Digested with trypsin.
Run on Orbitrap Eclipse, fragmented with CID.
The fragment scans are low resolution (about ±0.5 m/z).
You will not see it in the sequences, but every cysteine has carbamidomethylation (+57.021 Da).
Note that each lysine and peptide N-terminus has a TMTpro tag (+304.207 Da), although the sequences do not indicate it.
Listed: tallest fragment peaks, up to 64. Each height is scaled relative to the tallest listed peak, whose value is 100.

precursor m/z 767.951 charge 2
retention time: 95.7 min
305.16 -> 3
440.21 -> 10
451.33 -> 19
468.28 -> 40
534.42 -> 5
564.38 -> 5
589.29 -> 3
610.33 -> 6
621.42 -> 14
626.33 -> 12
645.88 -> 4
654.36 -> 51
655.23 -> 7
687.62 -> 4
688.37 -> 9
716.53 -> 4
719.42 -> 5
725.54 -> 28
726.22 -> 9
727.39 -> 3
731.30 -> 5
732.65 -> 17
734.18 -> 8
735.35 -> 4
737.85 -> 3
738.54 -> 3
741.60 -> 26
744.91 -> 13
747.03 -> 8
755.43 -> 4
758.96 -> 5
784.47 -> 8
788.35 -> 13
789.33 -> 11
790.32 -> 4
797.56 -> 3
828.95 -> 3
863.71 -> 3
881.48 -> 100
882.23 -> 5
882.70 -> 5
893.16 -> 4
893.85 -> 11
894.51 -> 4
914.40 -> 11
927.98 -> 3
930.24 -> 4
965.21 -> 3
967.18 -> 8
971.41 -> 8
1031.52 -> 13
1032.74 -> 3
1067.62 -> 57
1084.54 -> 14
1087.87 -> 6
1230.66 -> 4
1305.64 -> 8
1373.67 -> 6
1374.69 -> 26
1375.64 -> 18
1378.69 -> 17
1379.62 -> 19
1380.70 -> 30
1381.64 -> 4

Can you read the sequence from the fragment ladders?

The precursor m/z of 767.951 at charge 2+ translates to a neutral mass of 1533.887 Da.

The y-ion series, read from the C-terminus, with a start of 19.018 (water plus a proton):
y1 451.33: +432.31 = K(+304.21)
y2 564.38: +113.05 = L/I
y3 621.42: +57.04 = G
y4 784.47: +163.05 = Y
y5 881.48: +97.01 = P
y6 1067.62: +186.14 = W
Going from the last y ion to the whole peptide (MH+): 467.27 = Y with the terminal +304.21

b series, reading in from the N-terminus, initial value a proton (1.007):
b1 468.28: +467.27 = Y with the terminal +304.21
b2 654.36: +186.08 = W
b4 914.40: +260.04 = a gap consistent with E + M, or F + L/I, or L/I + M(+15.99), or P + Y
b5 971.41: +57.01 = G
b6 1084.54: +113.13 = L/I
Final b -> MH+ less water: 432.34 = K(+304.21)

The assignment is YWPYGLK, and calculation gives its mass as 1533.884 Da. Note that the steps do not separate L from I.

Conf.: confident
Labelled peaks: 440.21 is a1 | 451.33 is y1 | 468.28 is b1 | 534.42 is y6²⁺ | 564.38 is y2 | 621.42 is y3 | 626.33 is a2 | 654.36 is b2 | 655.23 is b2 iso1 | 758.96 is p-H2O²⁺ | 784.47 is y4 | 881.48 is y5 | 914.40 is b4 | 971.41 is b5 | 1067.62 is y6 | 1084.54 is b6